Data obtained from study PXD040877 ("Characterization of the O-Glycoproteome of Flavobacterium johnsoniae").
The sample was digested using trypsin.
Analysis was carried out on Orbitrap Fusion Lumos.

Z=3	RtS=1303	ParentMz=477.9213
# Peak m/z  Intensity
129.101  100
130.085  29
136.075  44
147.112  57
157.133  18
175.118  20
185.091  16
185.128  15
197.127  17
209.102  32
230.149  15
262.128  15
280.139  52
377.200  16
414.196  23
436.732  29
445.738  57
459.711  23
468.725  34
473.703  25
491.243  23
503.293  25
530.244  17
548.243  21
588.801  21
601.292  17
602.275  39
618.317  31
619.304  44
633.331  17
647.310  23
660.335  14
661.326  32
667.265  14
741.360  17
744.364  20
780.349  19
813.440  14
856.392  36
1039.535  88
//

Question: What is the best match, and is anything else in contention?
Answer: IAAHPESESHILK
Probability correct: 0.99
Also possible: -

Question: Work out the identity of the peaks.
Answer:
y1-H2O 129.101
y1-NH3 130.085
y1 147.112
a2 157.133
b2 185.128
int. AAH 280.139
b10++ 530.244
y10++ 588.801
int. PESESH 667.265
y7 813.440
y9 1039.535

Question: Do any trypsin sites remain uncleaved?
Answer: None present.